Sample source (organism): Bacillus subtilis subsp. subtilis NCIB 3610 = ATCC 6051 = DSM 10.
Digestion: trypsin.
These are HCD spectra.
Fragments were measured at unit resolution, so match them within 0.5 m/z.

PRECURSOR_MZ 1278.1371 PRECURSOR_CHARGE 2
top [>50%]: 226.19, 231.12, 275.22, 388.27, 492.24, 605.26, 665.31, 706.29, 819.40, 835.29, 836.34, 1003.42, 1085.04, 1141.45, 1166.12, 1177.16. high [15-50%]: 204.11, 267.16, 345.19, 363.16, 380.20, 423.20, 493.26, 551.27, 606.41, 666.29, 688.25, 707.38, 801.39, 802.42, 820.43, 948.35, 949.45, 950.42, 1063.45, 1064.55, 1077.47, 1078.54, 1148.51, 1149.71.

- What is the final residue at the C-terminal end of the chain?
  Residue: lysine (K).

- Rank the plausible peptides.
  PKHELTIEEADNDLDGLNYLAGK
Confidence: very high

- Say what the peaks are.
  * 835.29 = y8
* 275.22 = y3
* 605.26 = b5
* 388.27 = y4
* 819.40 = b7
* 665.31 = y6
* 706.29 = b6
* 836.34 = y8 isotope
* 492.24 = b4
* 226.19 = b2
* 820.43 = b7 isotope
* 551.27 = y5
* 950.42 = y9
* 1063.45 = y10
* 345.19 = b3-H2O
* 801.39 = b7-H2O
* 948.35 = b8
* 606.41 = b5 isotope
* 204.11 = y2
* 1148.51 = b10
* 666.29 = y6 isotope
* 1077.47 = b9
* 363.16 = b3
* 1149.71 = b10 isotope
* 1064.55 = y10 isotope
* 949.45 = b8 isotope
* 688.25 = b6-H2O
* 707.38 = b6 isotope
* 1078.54 = b9 isotope